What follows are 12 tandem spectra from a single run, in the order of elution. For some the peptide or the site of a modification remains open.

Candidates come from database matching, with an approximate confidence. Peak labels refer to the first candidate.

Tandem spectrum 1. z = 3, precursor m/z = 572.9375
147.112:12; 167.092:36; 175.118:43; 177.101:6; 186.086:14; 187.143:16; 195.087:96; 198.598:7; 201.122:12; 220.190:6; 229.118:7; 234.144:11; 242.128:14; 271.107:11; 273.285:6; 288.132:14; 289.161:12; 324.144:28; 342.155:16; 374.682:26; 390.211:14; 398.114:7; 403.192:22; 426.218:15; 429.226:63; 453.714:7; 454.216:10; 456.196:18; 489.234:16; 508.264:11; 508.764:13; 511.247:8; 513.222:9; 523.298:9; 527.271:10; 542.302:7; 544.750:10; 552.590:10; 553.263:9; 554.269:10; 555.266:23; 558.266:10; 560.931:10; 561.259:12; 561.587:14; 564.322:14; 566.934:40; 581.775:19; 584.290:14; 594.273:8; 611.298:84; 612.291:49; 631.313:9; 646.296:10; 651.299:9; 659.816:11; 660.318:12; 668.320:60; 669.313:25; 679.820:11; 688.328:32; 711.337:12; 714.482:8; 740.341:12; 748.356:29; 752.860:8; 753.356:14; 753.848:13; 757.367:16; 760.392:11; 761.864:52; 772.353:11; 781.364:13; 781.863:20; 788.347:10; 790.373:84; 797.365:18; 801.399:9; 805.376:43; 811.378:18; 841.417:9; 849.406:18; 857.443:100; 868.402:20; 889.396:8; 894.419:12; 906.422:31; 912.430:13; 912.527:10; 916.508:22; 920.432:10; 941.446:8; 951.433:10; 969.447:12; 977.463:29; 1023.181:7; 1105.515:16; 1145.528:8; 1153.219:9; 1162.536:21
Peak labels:
mz,ion
167.092,a2
175.118,y1
186.086,int GQ
195.087,b2
289.161,y2
324.144,b3-H2O
342.155,b3
403.192,y6^2
426.218,y3
453.714,y7^2
456.196,b5
489.234,y8^2
527.271,a6
544.750,b11-H2O^2
553.263,y9^2
555.266,b6
566.934,precursor-H2O^3
581.775,y10^2
584.290,a7
594.273,b7-H2O
611.298,y5
612.291,b7
631.313,y11^2
646.296,b13^2
651.299,y12-NH3^2
659.816,y12^2
660.318,y12^2 iso1
679.820,y13-NH3^2
688.328,y13^2
740.341,b8
752.860,y14-H2O^2
753.356,y14-NH3^2
761.864,y14^2
781.364,y15-H2O^2
781.863,y15-NH3^2
788.347,y6-NH3
790.373,y15^2
805.376,y6
811.378,b9
889.396,y7-NH3
894.419,b10-H2O
906.422,y7
912.430,b10
977.463,y8
1105.515,y9
1145.528,b12-H2O
1162.536,y10
Proposed sequence: HGFGGVGQATH[+57.0215]GQHNR
Conf.: likely
Not ruled out: nothing close

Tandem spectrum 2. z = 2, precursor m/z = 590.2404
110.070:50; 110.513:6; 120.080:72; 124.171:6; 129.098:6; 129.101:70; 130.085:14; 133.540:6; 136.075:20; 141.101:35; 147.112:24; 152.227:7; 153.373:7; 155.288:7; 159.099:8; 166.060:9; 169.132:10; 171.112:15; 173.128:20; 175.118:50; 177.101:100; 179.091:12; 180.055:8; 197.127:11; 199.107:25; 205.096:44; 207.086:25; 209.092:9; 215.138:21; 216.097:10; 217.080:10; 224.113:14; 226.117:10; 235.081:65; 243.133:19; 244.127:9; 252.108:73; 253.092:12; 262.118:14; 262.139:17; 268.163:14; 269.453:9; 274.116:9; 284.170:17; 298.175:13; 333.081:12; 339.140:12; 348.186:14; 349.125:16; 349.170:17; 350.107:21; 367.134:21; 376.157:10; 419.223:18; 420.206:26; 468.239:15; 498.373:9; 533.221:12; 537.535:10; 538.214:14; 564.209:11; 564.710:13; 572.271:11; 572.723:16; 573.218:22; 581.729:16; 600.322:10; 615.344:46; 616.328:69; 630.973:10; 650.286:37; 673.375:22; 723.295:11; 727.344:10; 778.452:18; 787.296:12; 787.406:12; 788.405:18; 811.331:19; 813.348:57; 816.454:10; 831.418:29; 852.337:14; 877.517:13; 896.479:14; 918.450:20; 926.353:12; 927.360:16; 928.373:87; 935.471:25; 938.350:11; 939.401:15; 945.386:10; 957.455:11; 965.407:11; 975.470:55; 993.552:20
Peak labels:
mz,ion
110.070,imm H
136.075,imm Y
175.118,y1
224.113,a2
235.081,b2-NH3
252.108,b2
339.140,a3
349.125,b3-H2O
350.107,b3-NH3
367.134,b3
376.157,y2-NH3
533.221,y8^2
581.729,precursor-NH3^2
650.286,y5
787.296,b7
813.348,y6
928.373,y7
Proposed sequence: NHDYGEAW[+31.9898]R
Conf.: very likely
Not ruled out: nothing close
Error: -6.7 ppm | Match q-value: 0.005

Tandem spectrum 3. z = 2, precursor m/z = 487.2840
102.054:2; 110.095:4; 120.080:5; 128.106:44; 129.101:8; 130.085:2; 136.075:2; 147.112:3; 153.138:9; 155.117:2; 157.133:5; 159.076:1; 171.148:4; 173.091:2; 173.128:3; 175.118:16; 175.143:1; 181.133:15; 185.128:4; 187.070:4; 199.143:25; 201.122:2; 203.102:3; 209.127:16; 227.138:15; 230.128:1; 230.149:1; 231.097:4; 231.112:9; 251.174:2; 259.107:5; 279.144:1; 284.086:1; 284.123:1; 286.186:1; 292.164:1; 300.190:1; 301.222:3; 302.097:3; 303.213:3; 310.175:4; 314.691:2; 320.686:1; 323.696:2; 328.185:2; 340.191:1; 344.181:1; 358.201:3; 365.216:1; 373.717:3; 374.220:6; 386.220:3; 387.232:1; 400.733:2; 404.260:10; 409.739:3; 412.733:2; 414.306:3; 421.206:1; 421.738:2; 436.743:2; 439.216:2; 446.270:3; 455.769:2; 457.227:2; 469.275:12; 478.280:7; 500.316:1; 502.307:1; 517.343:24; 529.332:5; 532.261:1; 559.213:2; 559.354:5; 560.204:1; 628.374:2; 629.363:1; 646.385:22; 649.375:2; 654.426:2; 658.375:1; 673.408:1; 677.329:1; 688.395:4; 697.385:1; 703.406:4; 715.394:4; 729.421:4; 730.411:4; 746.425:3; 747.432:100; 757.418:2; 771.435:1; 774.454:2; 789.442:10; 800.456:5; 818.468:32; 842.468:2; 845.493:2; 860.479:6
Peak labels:
mz,ion
102.054,imm E
128.106,a1
173.091,int AT
175.118,y1
199.143,a2
203.102,int TE-CO
209.127,b2-H2O
227.138,b2
230.149,int TK
231.097,int TE
286.186,y2-NH3
300.190,a3
303.213,y2
310.175,b3-H2O
314.691,y5-H2O^2
323.696,y5^2
328.185,b3
344.181,int TEL
365.216,y6-H2O^2
374.220,y6^2
387.232,y3-NH3
400.733,y7-H2O^2
404.260,y3
409.739,y7^2
439.216,b4-H2O
457.227,b4
478.280,precursor-H2O^2
500.316,y4-NH3
517.343,y4
628.374,y5-H2O
629.363,y5-NH3
646.385,y5
729.421,y6-H2O
730.411,y6-NH3
747.432,y6
800.456,y7-H2O
818.468,y7
Proposed sequence: [+42.0106]-LATELTKR
Conf.: very likely
Not ruled out: nothing close
Error: -7.1 ppm | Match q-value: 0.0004

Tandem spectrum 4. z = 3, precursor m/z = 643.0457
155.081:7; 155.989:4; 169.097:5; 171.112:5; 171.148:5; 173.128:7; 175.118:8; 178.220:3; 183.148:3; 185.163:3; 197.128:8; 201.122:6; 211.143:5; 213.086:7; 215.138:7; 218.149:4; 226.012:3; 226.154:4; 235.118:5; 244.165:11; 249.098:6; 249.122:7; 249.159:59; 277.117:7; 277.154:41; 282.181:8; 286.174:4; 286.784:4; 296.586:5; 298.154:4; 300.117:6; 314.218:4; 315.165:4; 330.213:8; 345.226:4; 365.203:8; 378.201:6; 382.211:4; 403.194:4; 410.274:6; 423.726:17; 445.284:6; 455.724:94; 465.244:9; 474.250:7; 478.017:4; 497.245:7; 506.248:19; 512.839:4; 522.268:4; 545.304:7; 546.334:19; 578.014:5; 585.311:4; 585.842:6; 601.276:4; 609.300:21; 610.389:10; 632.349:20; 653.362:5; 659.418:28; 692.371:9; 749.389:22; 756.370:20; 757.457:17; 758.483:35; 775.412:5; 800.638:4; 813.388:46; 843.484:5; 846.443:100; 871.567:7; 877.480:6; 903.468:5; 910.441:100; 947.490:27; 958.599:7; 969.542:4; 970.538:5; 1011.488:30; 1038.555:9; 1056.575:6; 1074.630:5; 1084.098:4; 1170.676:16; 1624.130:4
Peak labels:
mz,ion
175.118,y1
197.128,b4-NH3^2
226.154,b2
314.218,y2-NH3
330.213,y5^2
410.274,b4
445.284,y3
546.334,y4
585.842,y10^2
610.389,b6
659.418,y5
757.457,b7
758.483,y6
871.567,y7
958.599,y8
969.542,b9
1038.555,b10-H2O
1056.575,b10
1170.676,y10
Proposed sequence: KPAITVFPDSIVLTNK[+28.0313]R
Conf.: very likely
Not ruled out: nothing close
Error: -7.8 ppm | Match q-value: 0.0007

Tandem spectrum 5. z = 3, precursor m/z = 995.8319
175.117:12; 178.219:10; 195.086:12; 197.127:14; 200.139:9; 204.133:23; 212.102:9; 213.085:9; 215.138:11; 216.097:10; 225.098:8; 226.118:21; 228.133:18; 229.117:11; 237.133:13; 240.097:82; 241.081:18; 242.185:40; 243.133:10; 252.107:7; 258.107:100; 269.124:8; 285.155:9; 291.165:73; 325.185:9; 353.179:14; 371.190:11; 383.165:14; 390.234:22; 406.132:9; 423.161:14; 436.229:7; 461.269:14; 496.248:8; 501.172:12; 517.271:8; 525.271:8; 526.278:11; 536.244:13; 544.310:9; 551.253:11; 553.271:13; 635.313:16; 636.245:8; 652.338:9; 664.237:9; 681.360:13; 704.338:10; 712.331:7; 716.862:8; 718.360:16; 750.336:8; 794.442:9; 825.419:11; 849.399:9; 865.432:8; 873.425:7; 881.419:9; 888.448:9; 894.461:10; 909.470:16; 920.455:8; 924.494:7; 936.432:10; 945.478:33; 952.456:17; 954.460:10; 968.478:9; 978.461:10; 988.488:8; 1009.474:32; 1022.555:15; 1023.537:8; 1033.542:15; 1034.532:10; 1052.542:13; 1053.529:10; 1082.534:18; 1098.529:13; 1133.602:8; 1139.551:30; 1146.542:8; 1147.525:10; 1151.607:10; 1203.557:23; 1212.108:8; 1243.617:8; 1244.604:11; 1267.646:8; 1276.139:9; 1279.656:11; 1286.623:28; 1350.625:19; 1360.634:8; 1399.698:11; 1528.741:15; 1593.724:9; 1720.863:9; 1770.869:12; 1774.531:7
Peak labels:
mz,ion
204.133,y2
240.097,b2-H2O
241.081,b2-NH3
252.107,int GHG
258.107,b2
269.124,int GPN
285.155,int GNL
291.165,y3
353.179,b3-H2O
371.190,b3
383.165,int PNGN
390.234,y4
461.269,y5
496.248,int PNGNL
517.271,b10-H2O^2
526.278,b10^2
544.310,y6-CH4SO
704.338,y7-CH4SO
881.419,y8
920.455,b9-H2O
945.478,y10-CH4SO
952.456,y9
1009.474,y10
1033.542,b10-H2O
1034.532,b10-NH3
1052.542,b20^2
1082.534,y11-CH4SO
1146.542,y11
1203.557,y12
1243.617,y24^2
1279.656,b12
1286.623,y13-CH4SO
1350.625,y13
1770.869,y17-CH4SO
Proposed sequence: EQIKGPNGNLVEIEIFGHGALC[+57.0215]M[+15.9949]AVSGK selected as M+1
Conf.: near certain
Not ruled out: nothing close
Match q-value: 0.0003

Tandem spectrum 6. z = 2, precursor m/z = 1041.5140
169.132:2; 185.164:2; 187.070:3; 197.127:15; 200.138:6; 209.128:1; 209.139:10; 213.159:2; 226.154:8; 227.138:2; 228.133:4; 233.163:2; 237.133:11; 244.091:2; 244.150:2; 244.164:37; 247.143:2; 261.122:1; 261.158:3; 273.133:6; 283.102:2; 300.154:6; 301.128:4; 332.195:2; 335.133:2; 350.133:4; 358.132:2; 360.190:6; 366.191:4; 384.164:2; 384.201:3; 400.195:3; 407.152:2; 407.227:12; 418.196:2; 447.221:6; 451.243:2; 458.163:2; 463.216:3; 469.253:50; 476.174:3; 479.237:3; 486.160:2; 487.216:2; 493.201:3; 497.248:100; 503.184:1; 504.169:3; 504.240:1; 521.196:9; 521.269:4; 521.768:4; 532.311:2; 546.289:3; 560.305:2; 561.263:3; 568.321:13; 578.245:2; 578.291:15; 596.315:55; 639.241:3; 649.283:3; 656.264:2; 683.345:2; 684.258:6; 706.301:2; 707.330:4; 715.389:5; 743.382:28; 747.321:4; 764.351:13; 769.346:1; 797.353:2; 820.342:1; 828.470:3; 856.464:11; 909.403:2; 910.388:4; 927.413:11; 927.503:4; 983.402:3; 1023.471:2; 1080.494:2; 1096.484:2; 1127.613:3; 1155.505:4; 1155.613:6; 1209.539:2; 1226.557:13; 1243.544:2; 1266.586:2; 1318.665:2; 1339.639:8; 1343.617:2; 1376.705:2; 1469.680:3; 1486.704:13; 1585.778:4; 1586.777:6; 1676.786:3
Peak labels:
mz,ion
169.132,a2
187.070,int AD
197.127,b2
209.139,int HV-CO
226.154,y2-H2O
227.138,y2-NH3
233.163,int FI-CO
237.133,int HV
244.091,int GEG
244.164,y2
247.143,int VF
261.122,int YP
261.158,int FI
273.133,int YH-CO
300.154,int IAD
301.128,int YH
332.195,a3
335.133,int GNY
350.133,int YGE
358.132,int GEGN
360.190,b3
384.201,int HVF
400.195,int YHV
407.152,int YGEG
407.227,y3
447.221,int FIAD
463.216,int ADIY
469.253,a4
479.237,b4-H2O
497.248,b4
504.240,y4-NH3
521.269,y4
521.768,b9^2
561.263,y5-NH3
568.321,a5
578.291,y5
596.315,b5
707.330,y6
715.389,a6
743.382,b6
747.321,y7-NH3
764.351,y7
828.470,a7
856.464,b7
909.403,y8-H2O
910.388,y8-NH3
927.413,y8
927.503,b8
1023.471,y9-NH3
1127.613,a10
1155.613,b10
1209.539,y11-NH3
1226.557,y11
1318.665,b11
1339.639,y12
1469.680,y13-NH3
1486.704,y13
1585.778,y14
1586.777,y14 iso1
Proposed sequence: [+26.0157]-LGYHVFIADIYGEGNYPK
Conf.: very likely
Not ruled out: nothing close
Error: -5.9 ppm | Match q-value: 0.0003

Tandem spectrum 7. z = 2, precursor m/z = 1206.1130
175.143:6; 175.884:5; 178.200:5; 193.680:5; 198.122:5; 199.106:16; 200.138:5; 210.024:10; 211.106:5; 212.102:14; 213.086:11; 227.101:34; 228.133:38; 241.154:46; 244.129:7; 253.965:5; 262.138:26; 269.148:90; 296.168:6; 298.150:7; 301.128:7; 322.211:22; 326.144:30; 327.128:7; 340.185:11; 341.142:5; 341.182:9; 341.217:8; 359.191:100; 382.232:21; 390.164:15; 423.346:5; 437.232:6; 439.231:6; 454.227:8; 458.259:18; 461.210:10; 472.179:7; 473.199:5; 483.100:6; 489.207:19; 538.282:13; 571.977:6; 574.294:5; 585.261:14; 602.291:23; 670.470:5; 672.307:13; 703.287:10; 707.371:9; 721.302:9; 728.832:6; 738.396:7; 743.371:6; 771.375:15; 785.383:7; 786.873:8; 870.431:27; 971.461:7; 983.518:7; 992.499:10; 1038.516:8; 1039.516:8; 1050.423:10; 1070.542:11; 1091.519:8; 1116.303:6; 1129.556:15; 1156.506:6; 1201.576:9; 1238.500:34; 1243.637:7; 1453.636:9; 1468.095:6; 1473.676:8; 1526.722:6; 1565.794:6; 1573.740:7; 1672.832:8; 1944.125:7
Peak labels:
mz,ion
241.154,a2
244.129,y2-H2O
262.138,y2
269.148,b2
326.144,int PNN
340.185,int ELP
341.182,y3-H2O
359.191,y3
382.232,b3
439.231,int LPNN
454.227,int ELPN
458.259,y4
489.207,int PNNY
602.291,int PNNYI
707.371,b6
870.431,b7
983.518,b8
992.499,y9
1129.556,y10
Proposed sequence: [+26.0157]-LELPNNYIWLHYTGNVVPDK
Conf.: very likely
Not ruled out: nothing close
Error: -8.6 ppm | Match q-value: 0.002

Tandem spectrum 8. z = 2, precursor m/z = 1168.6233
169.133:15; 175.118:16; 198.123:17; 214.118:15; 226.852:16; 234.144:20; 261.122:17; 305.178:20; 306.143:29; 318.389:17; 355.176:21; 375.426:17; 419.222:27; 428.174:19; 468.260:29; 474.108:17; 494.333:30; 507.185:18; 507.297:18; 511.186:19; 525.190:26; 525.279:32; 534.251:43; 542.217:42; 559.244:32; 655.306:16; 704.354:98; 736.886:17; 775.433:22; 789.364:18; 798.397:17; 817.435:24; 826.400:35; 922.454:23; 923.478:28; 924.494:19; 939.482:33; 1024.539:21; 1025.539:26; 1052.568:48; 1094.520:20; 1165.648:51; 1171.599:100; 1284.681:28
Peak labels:
mz,ion
198.123,b2-H2O
234.144,y2
305.178,y3
355.176,int PAW
419.222,y4
428.174,b4-NH3
468.260,int LPAW
494.333,int PGILL
525.279,int PAWLG
534.251,y5
542.217,b5-NH3
559.244,b5
704.354,y7
817.435,y8
826.400,b8
922.454,b9-NH3
939.482,b9
1052.568,b10
1165.648,b11
1171.599,y11
1284.681,y12
Proposed sequence: KSNN[+0.9840]NPGILLLPAWLGIDNASK
Conf.: toss-up
Not ruled out: KSN[+0.9840]NNPGILLLPAWLGIDNASK (toss-up); KSNNN[+0.9840]PGILLLPAWLGIDNASK (long shot)

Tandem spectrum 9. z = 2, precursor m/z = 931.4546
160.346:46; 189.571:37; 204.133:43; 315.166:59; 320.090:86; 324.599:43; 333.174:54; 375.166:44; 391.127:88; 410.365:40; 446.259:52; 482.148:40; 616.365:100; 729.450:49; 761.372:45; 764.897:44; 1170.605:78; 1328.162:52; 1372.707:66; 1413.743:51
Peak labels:
mz,ion
204.133,y2
315.166,y3-H2O
320.090,b3
333.174,y3
375.166,int GM[+15.9949]AV
391.127,b4
446.259,y4
616.365,y6
729.450,y7
1372.707,y13
Proposed sequence: N[+0.9840]GM[+15.9949]AVC[+57.0215]AAQNVIAVIEGK
Conf.: very likely
Not ruled out: nothing close
Error: -6.8 ppm

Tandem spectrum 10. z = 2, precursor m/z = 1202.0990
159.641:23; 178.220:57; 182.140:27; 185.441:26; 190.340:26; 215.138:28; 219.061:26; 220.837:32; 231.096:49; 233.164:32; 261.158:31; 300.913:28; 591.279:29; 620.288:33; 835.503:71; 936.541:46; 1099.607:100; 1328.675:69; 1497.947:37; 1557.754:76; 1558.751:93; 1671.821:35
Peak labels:
mz,ion
215.138,int LT
231.096,int TE
233.164,a2
261.158,b2
620.288,b5
835.503,y7
936.541,y8
1099.607,y9
1328.675,y11
1557.754,y13
1558.751,y13 iso1
Proposed sequence: FLTEELLNDNDYTSVVTFVR[+28.0313]
Conf.: long shot
Not ruled out: nothing close

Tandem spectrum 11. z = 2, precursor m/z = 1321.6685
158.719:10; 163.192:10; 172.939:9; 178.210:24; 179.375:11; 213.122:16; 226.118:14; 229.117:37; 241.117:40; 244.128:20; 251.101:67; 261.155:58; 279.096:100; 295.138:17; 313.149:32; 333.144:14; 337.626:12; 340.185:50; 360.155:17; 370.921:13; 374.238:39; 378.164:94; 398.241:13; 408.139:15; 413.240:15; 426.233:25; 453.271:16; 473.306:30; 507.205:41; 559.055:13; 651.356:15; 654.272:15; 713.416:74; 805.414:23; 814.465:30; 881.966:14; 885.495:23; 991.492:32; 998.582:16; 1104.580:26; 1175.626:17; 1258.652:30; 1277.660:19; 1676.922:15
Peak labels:
mz,ion
213.122,int PE[+14.0157]-CO
229.117,int VE
241.117,int PE[+14.0157]
244.128,y2-NH3
251.101,a2
261.155,y2
279.096,b2
295.138,int PSQ-H2O
313.149,int PSQ
340.185,int PE[+14.0157]V
360.155,b3-H2O
374.238,y3
378.164,b3
426.233,int PSQL
453.271,int PE[+14.0157]VL
473.306,y4
507.205,b4
654.272,b5
713.416,y6
814.465,y7
885.495,y8
998.582,y9
1676.922,y14
Proposed sequence: DYVEFPSQLLEHWLATPE[+14.0157]VLNK
Conf.: very likely
Not ruled out: nothing close
Error: -7.7 ppm | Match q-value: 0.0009

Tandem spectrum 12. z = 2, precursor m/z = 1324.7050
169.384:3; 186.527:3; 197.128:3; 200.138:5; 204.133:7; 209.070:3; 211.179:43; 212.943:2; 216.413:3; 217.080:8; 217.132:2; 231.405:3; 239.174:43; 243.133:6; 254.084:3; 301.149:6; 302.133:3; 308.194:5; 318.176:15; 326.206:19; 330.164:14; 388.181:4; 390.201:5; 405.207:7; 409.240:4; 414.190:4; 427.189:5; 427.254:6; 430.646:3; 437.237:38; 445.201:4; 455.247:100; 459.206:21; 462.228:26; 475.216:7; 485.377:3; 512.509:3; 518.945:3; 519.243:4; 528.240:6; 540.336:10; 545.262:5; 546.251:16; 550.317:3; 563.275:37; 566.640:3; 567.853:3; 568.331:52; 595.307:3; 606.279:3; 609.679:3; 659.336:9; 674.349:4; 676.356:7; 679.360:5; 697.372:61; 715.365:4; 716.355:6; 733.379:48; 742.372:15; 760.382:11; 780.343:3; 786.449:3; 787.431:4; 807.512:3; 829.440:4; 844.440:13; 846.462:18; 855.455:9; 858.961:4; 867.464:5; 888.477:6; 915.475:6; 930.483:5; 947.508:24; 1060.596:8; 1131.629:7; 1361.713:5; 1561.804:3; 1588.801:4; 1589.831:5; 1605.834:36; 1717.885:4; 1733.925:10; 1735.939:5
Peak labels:
mz,ion
200.138,int AK
204.133,y2
211.179,a2
217.080,int SE
239.174,b2
243.133,int EI
301.149,y3-NH3
302.133,int TEA
308.194,b3-H2O
318.176,y3
326.206,b3
330.164,int ISE
388.181,y4-NH3
390.201,int IEF
405.207,y4
427.254,a4
437.237,b4-H2O
445.201,y5-NH3
455.247,b4
459.206,int SEIE
462.228,y5
475.216,int PFTE
519.243,int EIEF
540.336,a5
545.262,y6-H2O
546.251,y6-NH3
550.317,b5-H2O
563.275,y6
568.331,b5
659.336,y7-NH3
676.356,y7
679.360,b6-H2O
697.372,b6
715.365,y8-H2O
716.355,y8-NH3
733.379,y8
829.440,y9-NH3
844.440,b7
846.462,y9
858.961,y17-NH3^2
867.464,y17^2
915.475,b8
930.483,y10-NH3
947.508,y10
1060.596,y11
1131.629,y12
1361.713,y14
1605.834,y16
1733.925,y17
Proposed sequence: [+26.0157]-VISEIEFAKPFTEALTIGITGSNGK
Conf.: very likely
Not ruled out: nothing close
Error: -5.8 ppm | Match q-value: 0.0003

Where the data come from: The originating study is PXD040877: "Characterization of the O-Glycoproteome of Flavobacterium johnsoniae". The biological material was derived from Flavobacterium johnsoniae UW101. Cells fractionated into membrane, soluble and culture fluid; SDS-PAGE, 12 gel bands excised, in-gel trypsin digestion; label-free LC-MS/MS on Orbitrap Fusion Lumos. Sample details: strain: UW101; material: soluble fraction; extract: SDS-PAGE gel bands, trypsin digest. Proteolysis was carried out with trypsin. Measurements were performed with Orbitrap Fusion Lumos as the instrument.